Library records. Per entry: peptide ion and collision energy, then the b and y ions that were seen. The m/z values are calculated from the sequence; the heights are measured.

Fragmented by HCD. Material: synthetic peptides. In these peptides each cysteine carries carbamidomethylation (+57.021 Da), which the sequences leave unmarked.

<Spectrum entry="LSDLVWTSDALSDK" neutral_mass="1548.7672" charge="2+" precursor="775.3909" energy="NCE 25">
<masses>147.113 201.123 262.140 316.150 349.172 429.234 462.256 511.743 528.303 533.293 561.277 648.320 675.333 714.382 718.849 735.352 815.430 836.400 902.462 1017.489 1022.479 1088.526 1121.547 1201.610 1234.631 1349.658 1436.690</masses>
<heights>7 42 13 242 59 215 24 2 230 33 7 34 6 65 3 135 23 312 6 6 1000 12 289 9 41 47 20</heights>
<assignment>"y1" "b2" "y2" "b3" "y3" "b4" "y4" "y9++" "b5" "y5" "y10++" "y6" "y12++" "b6" "y13++" "y7" "b7" "y8" "b8" "b9" "y9" "b10" "y10" "b11" "y11" "y12" "y13"</assignment>
</Spectrum>

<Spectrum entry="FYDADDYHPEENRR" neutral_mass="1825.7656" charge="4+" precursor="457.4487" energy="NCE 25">
<masses>175.119 223.135 287.656 311.139 313.158 367.513 400.704 405.855 426.166 444.197 467.876 469.234 506.219 550.765 560.573 608.279 665.792 701.311 758.824 800.401</masses>
<heights>39 82 17 111 53 139 446 39 43 143 256 219 766 323 231 412 1000 514 377 27</heights>
<assignment>"y1" "y3++" "y4++" "b2" "y7+++" "y8+++" "y6++" "y9+++" "b3" "y10+++" "y11+++" "y7++" "y12+++" "y8++" "y13+++" "y9++" "y10++" "y11++" "y12++" "y6"</assignment>
</Spectrum>

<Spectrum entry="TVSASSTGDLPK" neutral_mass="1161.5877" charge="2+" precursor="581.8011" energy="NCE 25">
<masses>147.113 201.123 244.166 288.155 357.250 359.193 402.709 438.227 446.225 472.277 481.743 529.298 531.277 533.257 630.346 634.304 691.326 717.378 804.410 806.353 875.447 919.437 962.479 1016.490 1061.547</masses>
<heights>7 490 68 74 26 21 9 3 15 8 56 33 17 4 42 2 2 93 205 7 103 10 1000 1 3</heights>
<assignment>"y1" "b2" "y2" "b3" "y3" "b4" "y8++" "y9++" "b5" "y4" "y10++" "y5" "y11++" "b6" "y6" "b7" "b8" "y7" "y8" "b9" "y9" "b10" "y10" "b11" "y11"</assignment>
</Spectrum>

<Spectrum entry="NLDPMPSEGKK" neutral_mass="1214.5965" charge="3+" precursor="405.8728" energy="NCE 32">
<masses>147.113 166.618 228.134 275.208 323.182 332.229 343.161 388.702 437.229 440.214 461.272 494.742 548.304 645.357 776.397 873.450</masses>
<heights>279 9 231 47 191 153 109 38 133 117 114 14 233 1000 114 35</heights>
<assignment>"y1" "y3++" "b2" "y2" "y6++" "y3" "b3" "y7++" "y8++" "b4" "y4" "y9++" "y5" "y6" "y7" "y8"</assignment>
</Spectrum>

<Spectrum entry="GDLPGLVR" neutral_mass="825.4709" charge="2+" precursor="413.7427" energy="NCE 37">
<masses>173.056 175.119 271.176 274.187 286.140 327.719 387.271 440.214 444.293 541.346 654.430</masses>
<heights>69 254 320 57 9 1 86 1 705 1000 28</heights>
<assignment>"b2" "y1" "y5++" "y2" "b3" "y6++" "y3" "b5" "y4" "y5" "y6"</assignment>
</Spectrum>

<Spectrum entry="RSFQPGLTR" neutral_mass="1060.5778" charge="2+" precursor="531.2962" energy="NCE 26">
<masses>175.119 244.140 444.240 519.267 543.325 671.383 673.342 786.426 818.452 887.473 905.484</masses>
<heights>1000 84 86 816 426 96 262 465 211 662 730</heights>
<assignment>"y1" "b2" "b8++" "b4" "y5" "y6" "b6" "b7" "y7" "b8" "y8"</assignment>
</Spectrum>

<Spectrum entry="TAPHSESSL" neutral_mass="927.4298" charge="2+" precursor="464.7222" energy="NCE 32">
<masses>110.071 132.102 173.092 219.134 270.145 306.166 312.143 355.659 378.680 407.204 494.236 522.241 623.278 659.299 710.310 756.352 797.342 827.389</masses>
<heights>74 1000 585 530 93 70 34 16 8 176 120 77 193 172 232 770 201 41</heights>
<assignment>"imm(H)" "y1" "b2" "y2" "b3" "y3" "b6++" "b7++" "y7++" "b4" "b5" "y5" "b6" "y6" "b7" "y7" "b8" "y8"</assignment>
</Spectrum>

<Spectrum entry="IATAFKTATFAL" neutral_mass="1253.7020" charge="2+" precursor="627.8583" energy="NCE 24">
<masses>132.102 185.128 203.139 286.176 350.207 357.213 449.755 451.255 453.258 485.274 504.282 522.292 526.792 535.798 562.311 571.316 623.340 632.377 733.424 751.435 804.461 898.503 905.509 969.540 1052.578 1070.588 1123.615 1141.625</masses>
<heights>457 895 1000 294 171 137 8 75 54 5 230 30 409 142 457 18 31 43 42 180 105 399 287 212 448 540 239 135</heights>
<assignment>"y1" "b2" "y2" "b3" "y3" "b4" "y8++" "y4" "b9++" "y9++" "b5" "y5" "b10++" "y10++" "b11++" "y11++" "y6" "b6" "b7" "y7" "b8" "y8" "b9" "y9" "b10" "y10" "b11" "y11"</assignment>
</Spectrum>

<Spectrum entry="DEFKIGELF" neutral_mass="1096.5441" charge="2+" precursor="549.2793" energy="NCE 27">
<masses>166.086 245.077 279.170 392.145 408.213 410.198 427.245 465.234 520.240 578.318 633.324 690.346 706.413 819.388 853.482 932.472</masses>
<heights>1000 544 257 65 8 36 13 16 49 72 132 41 293 555 849 371</heights>
<assignment>"y1" "b2" "y2" "b3" "y3" "b7++" "y7++" "y4" "b4" "y5" "b5" "b6" "y6" "b7" "y7" "b8"</assignment>
</Spectrum>

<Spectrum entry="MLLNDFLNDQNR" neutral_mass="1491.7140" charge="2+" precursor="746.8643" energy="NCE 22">
<masses>175.119 245.132 289.162 358.216 417.220 472.259 532.247 587.286 624.802 646.290 681.344 734.354 759.374 847.438 906.443 1021.470 1076.508 1135.513 1248.597</masses>
<heights>86 1000 147 405 211 127 337 264 831 843 167 244 609 68 627 515 75 878 467</heights>
<assignment>"y1" "b2" "y2" "b3" "y3" "b4" "y4" "b5" "y10++" "y5" "y11++" "b6" "y6" "b7" "y7" "y8" "b9" "y9" "y10"</assignment>
</Spectrum>

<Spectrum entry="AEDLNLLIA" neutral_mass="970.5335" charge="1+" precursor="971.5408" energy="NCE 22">
<masses>201.087 203.139 316.114 316.223 429.198 429.307 543.241 543.350 656.325 769.409 771.461 882.493</masses>
<heights>3 6 21 5 49 15 134 27 637 1000 4 750</heights>
<assignment>"b2" "y2" "b3" "y3" "b4" "y4" "b5" "y5" "b6" "b7" "y7" "b8"</assignment>
</Spectrum>